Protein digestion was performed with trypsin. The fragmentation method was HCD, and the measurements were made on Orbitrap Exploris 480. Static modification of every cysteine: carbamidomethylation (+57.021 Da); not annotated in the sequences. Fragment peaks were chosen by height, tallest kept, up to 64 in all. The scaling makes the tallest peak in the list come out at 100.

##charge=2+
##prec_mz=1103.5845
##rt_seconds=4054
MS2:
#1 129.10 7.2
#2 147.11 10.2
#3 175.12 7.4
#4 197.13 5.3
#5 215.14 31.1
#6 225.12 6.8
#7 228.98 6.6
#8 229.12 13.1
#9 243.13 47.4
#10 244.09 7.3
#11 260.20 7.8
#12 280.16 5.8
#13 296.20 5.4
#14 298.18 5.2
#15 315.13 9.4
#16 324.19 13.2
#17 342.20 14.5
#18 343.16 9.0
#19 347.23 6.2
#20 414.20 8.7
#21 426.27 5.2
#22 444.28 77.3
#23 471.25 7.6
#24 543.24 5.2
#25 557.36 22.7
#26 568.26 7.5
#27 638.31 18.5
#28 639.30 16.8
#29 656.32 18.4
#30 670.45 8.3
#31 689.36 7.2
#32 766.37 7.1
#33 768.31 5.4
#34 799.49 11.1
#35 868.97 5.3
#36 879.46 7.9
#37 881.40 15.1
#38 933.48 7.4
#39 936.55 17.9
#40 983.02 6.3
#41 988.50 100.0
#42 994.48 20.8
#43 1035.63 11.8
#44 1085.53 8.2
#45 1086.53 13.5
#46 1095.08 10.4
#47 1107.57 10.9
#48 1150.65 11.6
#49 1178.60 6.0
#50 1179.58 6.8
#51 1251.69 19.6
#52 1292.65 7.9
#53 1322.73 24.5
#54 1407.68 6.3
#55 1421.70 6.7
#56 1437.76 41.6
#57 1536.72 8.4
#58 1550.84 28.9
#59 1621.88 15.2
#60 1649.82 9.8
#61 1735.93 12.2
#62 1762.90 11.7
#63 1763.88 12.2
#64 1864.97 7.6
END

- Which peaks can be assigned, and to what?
  147.11	y1 +K
260.20	y2 +I
347.23	y3 +S
444.28	y4 +P
557.36	y5 +L
670.45	y6 +I
799.49	y7 +E
936.55	y8 +H
1150.65	y10 +DV
1251.69	y11 +T
1322.73	y12 +A
1437.76	y13 +D
1550.84	y14 +L
1621.88	y15 +A
1735.93	y16 +N
1864.97	y17 +E
243.13	b2 +EL
342.20	b3 +V
471.25	b4 +E
656.32	b6 +NA
1407.68	b13
1536.72	b14 +E
1762.90	b16 +IL
129.10	y1-18
426.27	y4-18
225.12	b2-18
324.19	b3-18
568.26	b5-17
638.31	b6-18
639.30	b6-17
215.14	a2
1095.08	precursor-17^2
229.12	internal VE
244.09	internal EN
280.16	internal LPS-18
298.18	internal LPS
315.13	internal ENA
343.16	internal VEN
414.20	internal VENA

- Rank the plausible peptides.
  ELVENALDATDVHEILPSIK (99%)

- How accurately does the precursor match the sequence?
  Since the calculated m/z is 1103.5837, the error works out to +0.7 ppm.

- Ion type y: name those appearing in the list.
  y1, y2, y3, y4, y5, y6, y7, y8, y10, y11, y12, y13, y14, y15, y16 and y17.

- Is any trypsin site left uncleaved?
  No missed cleavages.

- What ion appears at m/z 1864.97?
  The peak at m/z 1864.97 belongs to y17, i.e. the last 17 residues (ENALDATDVHEILPSIK), charge 1+.